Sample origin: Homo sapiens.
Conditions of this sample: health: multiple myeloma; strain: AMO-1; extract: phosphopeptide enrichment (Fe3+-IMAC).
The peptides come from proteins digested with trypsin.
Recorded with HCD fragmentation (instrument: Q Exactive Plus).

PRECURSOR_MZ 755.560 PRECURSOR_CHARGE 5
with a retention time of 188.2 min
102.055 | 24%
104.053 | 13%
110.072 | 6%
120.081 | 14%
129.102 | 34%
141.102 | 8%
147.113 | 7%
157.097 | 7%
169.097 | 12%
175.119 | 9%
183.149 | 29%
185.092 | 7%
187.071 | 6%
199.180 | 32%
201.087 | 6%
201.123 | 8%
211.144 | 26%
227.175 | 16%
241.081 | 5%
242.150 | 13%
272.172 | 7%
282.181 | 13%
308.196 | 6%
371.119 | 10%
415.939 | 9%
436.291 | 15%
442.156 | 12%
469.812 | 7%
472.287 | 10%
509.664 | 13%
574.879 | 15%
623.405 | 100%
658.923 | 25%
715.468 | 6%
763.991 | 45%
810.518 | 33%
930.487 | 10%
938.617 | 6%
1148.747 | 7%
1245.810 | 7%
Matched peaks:
175.119: y1 +R
472.287: y4 +PVT
810.518: y7 +PIK
938.617: y8 +K
469.812: y8++
1148.747: y10 +PI
574.879: y10++
1245.810: y11 +P
623.405: y11++
415.939: y11+++
658.923: y12++ +A
715.468: y13++ +L
763.991: y14++ +P
509.664: y14+++
227.175: b2 +IL
199.180: a2
141.102: internal AP-CO
169.097: internal AP
183.149: internal PL-CO
187.071: internal DA
201.087: internal AE
201.123: internal LS
211.144: internal PL
242.150: internal IAG
282.181: internal PLA
308.196: internal PPI
436.291: internal PPIK
102.055: immonium E
104.053: immonium M
Potential peptides:
#1 ILSS(ph)MGNDDKSS(ph)IAGS(ph)EDAEPLAPPIKPIKPVTR - less likely
#2 ILSS(ph)MGNDDKS(ph)SIAGS(ph)EDAEPLAPPIKPIKPVTR - less likely
#3 ILSSMGNDDKS(ph)S(ph)IAGS(ph)EDAEPLAPPIKPIKPVTR - less likely
#4 ILS(ph)SMGNDDKSS(ph)IAGS(ph)EDAEPLAPPIKPIKPVTR - less likely
Neutral mass: 3772.764 Da